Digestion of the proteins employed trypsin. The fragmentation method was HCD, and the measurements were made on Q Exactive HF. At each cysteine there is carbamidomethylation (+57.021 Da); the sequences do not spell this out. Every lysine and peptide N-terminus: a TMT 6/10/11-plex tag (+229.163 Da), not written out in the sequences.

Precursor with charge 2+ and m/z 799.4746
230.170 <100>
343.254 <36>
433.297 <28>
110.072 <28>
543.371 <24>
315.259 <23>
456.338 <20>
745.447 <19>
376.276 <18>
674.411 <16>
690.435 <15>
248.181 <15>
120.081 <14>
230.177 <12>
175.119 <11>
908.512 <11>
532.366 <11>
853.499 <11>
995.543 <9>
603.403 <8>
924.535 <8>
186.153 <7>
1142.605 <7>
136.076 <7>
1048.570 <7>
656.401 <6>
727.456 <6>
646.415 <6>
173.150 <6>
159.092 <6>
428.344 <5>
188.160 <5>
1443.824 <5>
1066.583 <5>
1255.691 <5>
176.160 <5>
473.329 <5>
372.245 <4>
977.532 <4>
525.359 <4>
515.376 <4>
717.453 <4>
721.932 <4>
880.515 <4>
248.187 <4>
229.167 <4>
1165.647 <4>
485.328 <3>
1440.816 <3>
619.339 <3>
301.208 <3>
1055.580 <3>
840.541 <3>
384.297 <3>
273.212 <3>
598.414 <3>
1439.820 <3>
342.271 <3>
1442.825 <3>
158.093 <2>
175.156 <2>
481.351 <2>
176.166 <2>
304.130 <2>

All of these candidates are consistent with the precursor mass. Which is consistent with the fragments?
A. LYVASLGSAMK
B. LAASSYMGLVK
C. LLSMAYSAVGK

Choice C, LLSMAYSAVGK. Count the b and y ions that match: 3 for A, 4 for B and 19 for C.

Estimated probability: 0.99
Peak identities:
136.076 immonium Y
230.170 tag ion
315.259 a1
343.254 b1
376.276 y1
428.344 a2
433.297 y2
456.338 b2
515.376 a3
525.359 b3-H2O
532.366 y3
543.371 b3
603.403 y4
619.339 y10-H2O++
646.415 a4
656.401 b4-H2O
674.411 b4
690.435 y5
717.453 a5
745.447 b5
853.499 y6
880.515 a6
908.512 b6
924.535 y7
977.532 b7-H2O
995.543 b7
1048.570 b8-H2O
1055.580 y8
1066.583 b8
1142.605 y9
1165.647 b9
1255.691 y10